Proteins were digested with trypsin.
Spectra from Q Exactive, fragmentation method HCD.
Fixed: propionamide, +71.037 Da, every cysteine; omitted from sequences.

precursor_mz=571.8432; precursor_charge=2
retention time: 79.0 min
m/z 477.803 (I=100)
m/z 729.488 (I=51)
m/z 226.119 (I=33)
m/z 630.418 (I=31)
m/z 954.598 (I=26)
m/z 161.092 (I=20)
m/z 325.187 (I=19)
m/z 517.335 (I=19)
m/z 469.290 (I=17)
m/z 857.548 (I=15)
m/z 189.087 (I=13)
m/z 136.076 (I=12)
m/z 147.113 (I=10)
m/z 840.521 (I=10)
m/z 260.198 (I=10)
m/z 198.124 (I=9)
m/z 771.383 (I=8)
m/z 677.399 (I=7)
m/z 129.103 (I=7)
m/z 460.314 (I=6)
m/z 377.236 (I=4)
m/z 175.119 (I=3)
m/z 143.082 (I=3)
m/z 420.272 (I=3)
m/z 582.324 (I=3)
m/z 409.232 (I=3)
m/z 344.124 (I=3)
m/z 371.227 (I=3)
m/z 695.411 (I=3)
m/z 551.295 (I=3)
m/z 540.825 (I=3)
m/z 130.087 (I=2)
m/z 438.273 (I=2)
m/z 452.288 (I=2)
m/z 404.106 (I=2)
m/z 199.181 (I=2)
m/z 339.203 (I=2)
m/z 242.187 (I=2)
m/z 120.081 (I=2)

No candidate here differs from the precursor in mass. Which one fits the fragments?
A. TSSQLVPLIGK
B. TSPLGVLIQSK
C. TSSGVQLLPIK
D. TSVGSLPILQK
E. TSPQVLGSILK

Selected: E, TSPQVLGSILK.

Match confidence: 99%
Annotation: y1-18 129.10 | y1-17 130.09 | y1 147.11 | a2 161.09 | b2 189.09 | int(PQ-28) 198.12 | int(PQ) 226.12 | y2-18 242.19 | y2 260.20 | int(PQV) 325.19 | int(LGSI) 371.23 | y8-18^2 420.27 | int(PQVL) 438.27 | y4 460.31 | y9-17^2 469.29 | y9^2 477.80 | y5 517.34 | int(PQVLGS) 582.32 | y6 630.42 | y7 729.49 | y8-17 840.52 | y8 857.55 | y9 954.60